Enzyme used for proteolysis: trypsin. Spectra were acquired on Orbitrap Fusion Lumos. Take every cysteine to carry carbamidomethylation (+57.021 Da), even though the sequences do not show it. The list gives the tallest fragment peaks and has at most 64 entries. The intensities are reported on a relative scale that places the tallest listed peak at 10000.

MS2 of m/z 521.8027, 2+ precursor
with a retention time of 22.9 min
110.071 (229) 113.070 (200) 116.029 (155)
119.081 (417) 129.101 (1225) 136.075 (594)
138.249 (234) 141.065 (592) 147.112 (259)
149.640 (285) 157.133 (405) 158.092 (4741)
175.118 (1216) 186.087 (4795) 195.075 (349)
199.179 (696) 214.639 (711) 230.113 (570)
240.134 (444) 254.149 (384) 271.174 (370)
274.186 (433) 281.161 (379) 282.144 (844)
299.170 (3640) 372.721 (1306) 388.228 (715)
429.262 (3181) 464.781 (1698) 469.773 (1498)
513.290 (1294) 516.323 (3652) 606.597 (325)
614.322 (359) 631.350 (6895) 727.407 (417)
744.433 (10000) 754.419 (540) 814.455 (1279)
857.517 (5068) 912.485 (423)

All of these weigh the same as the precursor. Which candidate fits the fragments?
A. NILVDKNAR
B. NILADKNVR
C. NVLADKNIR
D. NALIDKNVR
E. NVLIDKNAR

D. Ion types: b and y; matched: 2 for A, 6 for B, 2 for C, 12 for D and 2 for E.

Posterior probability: 99%
Assigned peaks: 744.433 [y6], 631.350 [y5], 857.517 [y7], 186.087 [b2], 158.092 [a2], 516.323 [y4], 299.170 [b3], 429.262 [y7^2], 464.781 [y8^2], 372.721 [y6^2], 513.290 [precursor-17^2], 175.118 [y1], 282.144 [b3-17], 388.228 [y3], 274.186 [y2], 727.407 [y6-17], 281.161 [b3-18], 271.174 [a3], 614.322 [y5-17]